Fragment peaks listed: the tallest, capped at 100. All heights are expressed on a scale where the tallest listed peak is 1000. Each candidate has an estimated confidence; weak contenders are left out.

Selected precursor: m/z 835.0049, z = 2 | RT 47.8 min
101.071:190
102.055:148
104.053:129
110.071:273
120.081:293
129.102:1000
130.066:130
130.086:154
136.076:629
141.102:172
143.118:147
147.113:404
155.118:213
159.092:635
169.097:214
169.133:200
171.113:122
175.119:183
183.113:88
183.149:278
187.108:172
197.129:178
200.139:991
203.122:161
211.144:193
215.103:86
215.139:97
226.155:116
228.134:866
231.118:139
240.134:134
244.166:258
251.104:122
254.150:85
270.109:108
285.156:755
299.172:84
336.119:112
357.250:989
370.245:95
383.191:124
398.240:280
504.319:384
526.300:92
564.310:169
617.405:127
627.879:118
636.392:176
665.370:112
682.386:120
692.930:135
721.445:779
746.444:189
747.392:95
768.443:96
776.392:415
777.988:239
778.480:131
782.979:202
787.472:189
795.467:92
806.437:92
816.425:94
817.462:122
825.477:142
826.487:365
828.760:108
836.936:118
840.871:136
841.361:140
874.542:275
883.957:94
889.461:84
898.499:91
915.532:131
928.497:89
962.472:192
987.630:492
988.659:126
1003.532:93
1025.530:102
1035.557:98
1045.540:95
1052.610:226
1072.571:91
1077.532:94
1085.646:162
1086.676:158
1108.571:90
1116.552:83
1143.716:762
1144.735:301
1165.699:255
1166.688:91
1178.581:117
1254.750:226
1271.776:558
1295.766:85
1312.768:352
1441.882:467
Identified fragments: 101.071 -> Q immonium | 102.055 -> E immonium | 120.081 -> F immonium | 129.102 -> y1-H2O | 130.086 -> y1-NH3 | 143.118 -> int(IG-CO) | 147.113 -> y1 | 171.113 -> int(IG) | 183.149 -> int(PI-CO) | 200.139 -> a2 | 211.144 -> int(PI) | 228.134 -> b2 | 285.156 -> b3 | 299.172 -> int(GLQ) | 357.250 -> y3 | 370.245 -> a4 | 398.240 -> b4 | 504.319 -> y4 | 526.300 -> b5 | 617.405 -> y5 | 627.879 -> y11-NH3^2 | 636.392 -> y11^2 | 665.370 -> b7-NH3 | 682.386 -> b7 | 692.930 -> y12^2 | 721.445 -> y13^2 | 746.444 -> y6 | 777.988 -> y14^2 | 795.467 -> b8 | 826.487 -> precursor-NH3^2 | 874.542 -> y7 | 987.630 -> y8 | 1052.610 -> b10 | 1143.716 -> y10 | 1165.699 -> b11 | 1254.750 -> y11-NH3 | 1271.776 -> y11 | 1312.768 -> b12 | 1441.882 -> y13
Best candidate: NIGLQGVLKEIFPIK, very strong, 99%
Monoisotopic mass: 1667.9974 Da
Mass error: -1.3 ppm
Bonds covered: 12 of 14
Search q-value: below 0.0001
Protein: DNA-directed RNA polymerase subunit beta (rpoB, B2UQY2)
Location: 42-56
Residues whose order the peaks leave open: G6-V7, P13-I14

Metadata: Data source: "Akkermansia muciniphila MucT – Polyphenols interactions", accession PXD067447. Species of origin: Akkermansia muciniphila ATCC BAA-835. Experimental condition: strain: MucT (ATCC BAA-835); material: cells; medium: basal medium; treatment: vehicle control; time: 21 h. Proteins were cut into peptides with trypsin. Spectra were recorded on Orbitrap Exploris 480 using HCD fragmentation.